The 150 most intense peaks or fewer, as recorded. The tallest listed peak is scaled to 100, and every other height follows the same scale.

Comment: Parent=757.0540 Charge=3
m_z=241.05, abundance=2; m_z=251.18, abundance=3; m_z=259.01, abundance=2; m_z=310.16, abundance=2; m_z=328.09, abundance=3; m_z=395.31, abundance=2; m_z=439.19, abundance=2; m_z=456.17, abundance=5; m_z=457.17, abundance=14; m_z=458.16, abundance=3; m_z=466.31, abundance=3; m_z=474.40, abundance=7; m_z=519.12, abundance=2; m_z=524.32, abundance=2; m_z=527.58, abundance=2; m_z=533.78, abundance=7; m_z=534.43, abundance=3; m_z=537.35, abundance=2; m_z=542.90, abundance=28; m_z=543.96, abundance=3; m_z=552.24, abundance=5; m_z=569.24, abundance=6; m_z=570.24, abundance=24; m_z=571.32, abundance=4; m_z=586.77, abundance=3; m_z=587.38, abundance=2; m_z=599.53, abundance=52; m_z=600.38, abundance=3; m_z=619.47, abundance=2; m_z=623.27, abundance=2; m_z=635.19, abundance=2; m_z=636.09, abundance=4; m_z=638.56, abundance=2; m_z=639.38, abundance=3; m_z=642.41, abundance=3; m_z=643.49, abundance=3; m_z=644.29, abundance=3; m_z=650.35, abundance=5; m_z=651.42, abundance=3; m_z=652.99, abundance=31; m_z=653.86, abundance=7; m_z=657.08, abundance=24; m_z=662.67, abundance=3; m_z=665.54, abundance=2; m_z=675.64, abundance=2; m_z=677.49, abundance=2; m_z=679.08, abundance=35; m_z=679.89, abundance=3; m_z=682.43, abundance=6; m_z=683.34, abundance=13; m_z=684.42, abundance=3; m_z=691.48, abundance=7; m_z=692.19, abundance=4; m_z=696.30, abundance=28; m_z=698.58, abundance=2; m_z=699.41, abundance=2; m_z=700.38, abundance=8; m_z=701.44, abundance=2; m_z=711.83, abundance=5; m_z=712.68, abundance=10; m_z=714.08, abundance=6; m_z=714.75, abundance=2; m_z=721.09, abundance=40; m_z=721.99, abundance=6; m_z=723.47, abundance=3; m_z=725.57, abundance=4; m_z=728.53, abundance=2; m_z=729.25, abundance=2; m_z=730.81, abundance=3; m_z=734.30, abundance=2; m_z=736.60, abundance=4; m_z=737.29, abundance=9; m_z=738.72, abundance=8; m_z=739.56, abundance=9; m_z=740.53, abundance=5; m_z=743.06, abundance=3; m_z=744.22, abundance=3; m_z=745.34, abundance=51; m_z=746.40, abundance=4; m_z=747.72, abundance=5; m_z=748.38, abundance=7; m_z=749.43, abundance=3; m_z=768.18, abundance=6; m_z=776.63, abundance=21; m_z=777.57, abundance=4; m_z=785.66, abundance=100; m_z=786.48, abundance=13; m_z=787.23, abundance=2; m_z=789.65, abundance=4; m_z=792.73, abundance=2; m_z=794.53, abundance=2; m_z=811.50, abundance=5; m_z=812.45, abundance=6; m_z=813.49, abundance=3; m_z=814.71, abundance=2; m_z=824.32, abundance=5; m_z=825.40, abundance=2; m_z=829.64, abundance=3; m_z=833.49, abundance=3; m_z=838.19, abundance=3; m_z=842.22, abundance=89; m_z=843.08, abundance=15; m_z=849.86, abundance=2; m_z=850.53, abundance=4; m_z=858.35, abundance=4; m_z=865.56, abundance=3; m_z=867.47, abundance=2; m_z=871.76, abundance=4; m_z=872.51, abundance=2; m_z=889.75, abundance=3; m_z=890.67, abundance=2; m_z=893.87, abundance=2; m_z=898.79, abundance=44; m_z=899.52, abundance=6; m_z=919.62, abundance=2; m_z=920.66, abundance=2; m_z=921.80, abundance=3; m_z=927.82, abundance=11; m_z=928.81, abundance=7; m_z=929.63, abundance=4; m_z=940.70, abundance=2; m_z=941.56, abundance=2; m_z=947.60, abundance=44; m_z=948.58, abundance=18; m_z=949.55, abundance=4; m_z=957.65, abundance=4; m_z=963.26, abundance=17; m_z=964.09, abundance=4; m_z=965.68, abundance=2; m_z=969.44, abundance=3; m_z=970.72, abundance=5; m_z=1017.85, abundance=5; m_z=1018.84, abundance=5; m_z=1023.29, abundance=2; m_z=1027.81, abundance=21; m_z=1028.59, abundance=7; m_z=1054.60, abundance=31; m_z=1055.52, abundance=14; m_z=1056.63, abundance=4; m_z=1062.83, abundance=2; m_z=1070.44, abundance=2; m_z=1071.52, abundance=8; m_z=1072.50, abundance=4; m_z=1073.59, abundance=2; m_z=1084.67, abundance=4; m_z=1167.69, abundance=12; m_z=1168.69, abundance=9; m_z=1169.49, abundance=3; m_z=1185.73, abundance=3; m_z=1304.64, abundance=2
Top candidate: QSEELLEQDIHPTVIAAGYR
Reliability: 0.99
Elemental formula: C99H157N27O34; Calculated monoisotopic mass: 2268.1386 Da; Precursor mass error: +0.7 ppm; Matched intensity: 55%; Bond coverage: 14 of 19; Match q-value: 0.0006; Measured neutral mass: 2268.140 Da
Marked peaks: {"395.31": "y3", "466.31": "y4", "537.35": "y5", "650.35": "y6", "850.53": "y8", "947.60": "y9", "1084.67": "y10", "542.90": "y10^2", "657.08": "y12^2", "721.09": "y13^2", "785.66": "y14^2", "842.22": "y15^2", "898.79": "y16^2", "963.26": "y17^2", "1027.81": "y18^2", "587.38": "b5", "700.38": "b6", "776.63": "y14-18^2", "457.17": "b4-17", "570.24": "b5-17", "683.34": "b6-17", "1054.60": "b9-18", "1167.69": "b10-18", "652.99": "b11-18^2", "599.53": "y11^2 or y16^3", "458.16": "b4-17 13C", "571.32": "b5-17 13C", "684.42": "b6-17 13C", "701.44": "b6 13C", "948.58": "y9 13C", "1055.52": "b9-18 13C", "1168.69": "b10-18 13C"}

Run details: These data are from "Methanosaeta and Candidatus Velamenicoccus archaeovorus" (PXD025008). Experimental condition: run type: fraction series; organism: Methanosaeta and Candidatus Velamenicoccus archaeovorus (enrichment culture); material: cells; medium: methanogenic medium with limonene as carbon source; fraction: gel slice 10. Protease used: trypsin. MS instrument: LTQ Orbitrap Velos | fragmentation: CID. Low-resolution MS/MS; allow 0.5 m/z on fragment masses.